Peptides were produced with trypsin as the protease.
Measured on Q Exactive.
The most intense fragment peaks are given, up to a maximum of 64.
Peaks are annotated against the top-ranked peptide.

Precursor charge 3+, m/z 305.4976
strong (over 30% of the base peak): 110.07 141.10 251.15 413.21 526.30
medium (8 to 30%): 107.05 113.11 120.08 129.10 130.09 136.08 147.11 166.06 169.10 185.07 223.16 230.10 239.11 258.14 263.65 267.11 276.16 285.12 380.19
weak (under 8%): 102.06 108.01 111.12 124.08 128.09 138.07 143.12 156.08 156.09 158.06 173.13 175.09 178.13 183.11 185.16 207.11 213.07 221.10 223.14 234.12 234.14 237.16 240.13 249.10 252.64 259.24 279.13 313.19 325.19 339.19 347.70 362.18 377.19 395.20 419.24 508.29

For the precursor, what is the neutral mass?
Applying (m/z − 1.00728) × 3 yields 913.471 Da.

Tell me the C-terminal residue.
K = lysine.

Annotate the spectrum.
147.11 = y1 | 276.16 = y2 | 413.21 = y3 | 207.11 = y3++ | 526.30 = y4 | 263.65 = y4++ | 129.10 = y1-H2O | 130.09 = y1-NH3 | 258.14 = y2-H2O | 395.20 = y3-H2O | 508.29 = y4-H2O | 362.18 = int(LHE-H2O) | 380.19 = int(LHE) | 102.06 = imm. E | 110.07 = imm. H

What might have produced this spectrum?
MEKLHEK
Estimated probability: 98%

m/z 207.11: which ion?
m/z: 207.11 | Ion: y3++ | Description: the last 3 residues (HEK), charge 2+

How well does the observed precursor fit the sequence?
By calculation the m/z is 305.4970, which means an error of +2.0 ppm.